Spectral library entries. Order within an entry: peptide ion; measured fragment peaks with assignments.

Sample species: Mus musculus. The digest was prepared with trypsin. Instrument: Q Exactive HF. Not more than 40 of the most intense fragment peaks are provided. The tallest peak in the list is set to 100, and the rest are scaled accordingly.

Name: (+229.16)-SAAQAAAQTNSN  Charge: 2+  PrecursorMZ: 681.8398
133.060[14%] = y1,
157.060[5%],
173.149[7%],
174.087[6%],
185.055[10%],
185.092[7%],
200.102[9%] = int AQ,
202.082[20%] = y2-18,
203.066[15%] = y2-17,
211.872[18%],
211.878[9%],
213.086[9%],
216.097[9%] = int TN,
220.092[13%] = y2,
230.169[40%] = intact tag,
262.150[6%],
286.102[6%],
289.206[6%] = a1,
294.170[25%],
309.118[5%],
317.108[9%] = y3-17,
317.201[13%] = b1,
329.688[35%],
356.065[7%],
360.243[8%] = a2,
376.274[7%],
388.238[31%] = b2,
431.280[7%] = a3,
459.275[49%] = b3,
476.301[15%],
559.338[15%] = a4,
587.333[100%] = b4,
630.375[12%] = a5,
658.370[89%] = b5,
701.411[7%] = a6,
729.407[73%] = b6,
772.448[6%] = a7,
800.444[30%] = b7,
817.469[8%],
928.502[7%] = b8
Probability: 90%

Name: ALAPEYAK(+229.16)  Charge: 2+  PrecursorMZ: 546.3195
136.076[12%] = imm. Y,
141.102[11%] = int AP-28,
157.134[58%] = a2,
158.092[3%],
159.092[7%],
169.097[10%] = int AP,
173.150[8%],
175.119[7%],
175.156[3%],
185.128[45%] = b2,
186.153[5%],
188.160[8%],
195.113[3%],
199.108[65%] = int PE-28,
211.780[9%],
211.806[3%],
211.811[4%],
227.102[57%] = int PE,
230.170[100%] = intact tag,
247.107[7%],
248.181[16%],
265.118[4%],
298.139[6%] = int APE,
359.249[3%] = y1-17,
365.238[6%],
376.275[89%] = y1,
390.165[9%] = int PEY,
393.233[16%],
418.739[3%] = y5^2,
433.296[4%],
447.312[85%] = y2,
513.335[11%],
579.313[6%],
610.376[91%] = y3,
648.387[3%],
699.414[4%],
721.407[10%] = y4-18,
739.418[46%] = y4,
836.471[13%] = y5,
934.513[5%]
Probability: 99%

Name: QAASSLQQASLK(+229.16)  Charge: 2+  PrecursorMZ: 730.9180
154.098[16%],
155.082[19%],
157.061[10%],
172.108[15%] = a2,
173.129[8%],
182.093[21%] = b2-18,
183.077[13%] = b2-17,
200.103[20%] = b2,
212.103[6%],
226.119[12%],
228.098[8%],
230.170[100%] = intact tag,
240.098[13%],
242.150[9%] = int LQ,
253.130[11%] = b3-18,
254.114[29%] = b3-17,
257.125[6%] = int QQ,
270.145[6%],
271.140[15%] = b3,
311.135[6%],
323.135[8%],
340.161[7%] = b4-18,
341.146[7%] = b4-17,
349.244[9%],
376.276[70%] = y1,
377.239[18%],
392.156[18%],
409.183[7%],
410.167[8%],
448.276[21%],
489.360[20%] = y2,
519.313[14%],
576.392[40%] = y3,
633.356[14%],
647.429[37%] = y4,
758.459[10%] = y5-17,
775.488[14%] = y5,
829.473[14%],
886.520[9%] = y6-17,
903.546[7%] = y6
Probability: 99%